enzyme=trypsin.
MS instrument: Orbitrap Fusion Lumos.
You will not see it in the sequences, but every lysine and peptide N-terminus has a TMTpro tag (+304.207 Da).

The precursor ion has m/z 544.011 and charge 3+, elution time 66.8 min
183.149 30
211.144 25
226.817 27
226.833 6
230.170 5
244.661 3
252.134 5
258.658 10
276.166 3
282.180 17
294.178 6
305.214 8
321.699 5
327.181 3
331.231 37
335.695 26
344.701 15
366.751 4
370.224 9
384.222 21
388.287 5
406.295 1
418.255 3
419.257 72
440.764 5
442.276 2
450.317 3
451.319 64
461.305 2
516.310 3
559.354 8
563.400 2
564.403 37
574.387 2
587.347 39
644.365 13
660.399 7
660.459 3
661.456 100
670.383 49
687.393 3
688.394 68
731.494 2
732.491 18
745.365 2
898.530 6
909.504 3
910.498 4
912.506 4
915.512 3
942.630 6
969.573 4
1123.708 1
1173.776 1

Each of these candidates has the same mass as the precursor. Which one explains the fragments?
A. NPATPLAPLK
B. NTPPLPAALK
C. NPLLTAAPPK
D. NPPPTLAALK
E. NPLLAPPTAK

Choice A (NPATPLAPLK). The number of matched b and y ions is 13 for A, 3 for B, 3 for C, 4 for D and 3 for E.

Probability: 0.99
Peak labels:
m/z 451.319: y1 +K
m/z 564.403: y2 +L
m/z 661.456: y3 +P
m/z 331.231: y3(2+)
m/z 732.491: y4 +A
m/z 366.751: y4(2+)
m/z 942.630: y6 +PL
m/z 419.257: b1 +N
m/z 516.310: b2 +P
m/z 587.347: b3 +A
m/z 688.394: b4 +T
m/z 898.530: b6 +PL
m/z 969.573: b7 +A
m/z 670.383: b4-H2O
m/z 559.354: a3
m/z 660.399: a4
m/z 183.149: internal PL-CO
m/z 211.144: internal PL
m/z 282.180: internal PLA
m/z 305.214: cleaved tag